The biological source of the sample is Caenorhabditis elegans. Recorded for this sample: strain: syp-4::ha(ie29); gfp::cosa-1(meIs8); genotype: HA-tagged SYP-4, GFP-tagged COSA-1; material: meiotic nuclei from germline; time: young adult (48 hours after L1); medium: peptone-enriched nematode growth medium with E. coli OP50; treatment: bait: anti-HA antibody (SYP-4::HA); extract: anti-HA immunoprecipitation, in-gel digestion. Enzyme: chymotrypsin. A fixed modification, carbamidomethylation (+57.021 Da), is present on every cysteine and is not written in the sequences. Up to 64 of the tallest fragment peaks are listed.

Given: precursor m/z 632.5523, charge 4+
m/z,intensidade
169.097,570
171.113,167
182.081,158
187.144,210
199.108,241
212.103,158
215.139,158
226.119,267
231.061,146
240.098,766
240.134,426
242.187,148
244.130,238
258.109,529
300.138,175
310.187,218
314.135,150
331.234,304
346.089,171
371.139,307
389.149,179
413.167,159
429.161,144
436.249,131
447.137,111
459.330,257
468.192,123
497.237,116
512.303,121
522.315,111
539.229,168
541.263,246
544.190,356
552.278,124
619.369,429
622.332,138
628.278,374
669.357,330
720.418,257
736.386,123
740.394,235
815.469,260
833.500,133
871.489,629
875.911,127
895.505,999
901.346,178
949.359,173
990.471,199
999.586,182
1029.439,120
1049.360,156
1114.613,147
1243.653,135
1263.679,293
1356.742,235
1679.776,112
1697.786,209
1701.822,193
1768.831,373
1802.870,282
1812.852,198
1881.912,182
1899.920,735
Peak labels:
240.10 b2-H2O
1899.92 y17
871.49 y8
258.11 b2
240.13 int. PAA
628.28 b6
544.19 int. PTDDD
669.36 int. PEADKK
371.14 b3-H2O
331.23 y3
1802.87 y16
459.33 y4
541.26 int. PEADK
1356.74 y12
1701.82 y15
1881.91 y17-H2O
999.59 y9
389.15 b3
300.14 int. MPA
346.09 int. DDD
539.23 b5-H2O
413.17 int. PEAD
314.14 int. PTD
1114.61 y10
429.16 int. PTDD
622.33 y11++
1243.65 y11
436.25 y8++
468.19 b4-H2O
736.39 y13++
447.14 int. TDDD
Putative peptide: EQMPAAPTDDDLEDKPEADKKAL
P(correct): 0.99
Modified residues: none; Chemical formula: C106H171N27O42S; Calculated monoisotopic mass: 2526.1796 Da; Error: +0.2 ppm; Share of listed intensity explained: 52%; Cleavages seen: 13 of 22; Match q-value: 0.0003; Protein match: Pleiotropic regulator 1 (plrg-1, G5EEL2); Location: 10-32; Organism: Caenorhabditis elegans; Order not shown by the fragments: E1-Q2, P4-A6, P16-D19, K21-L23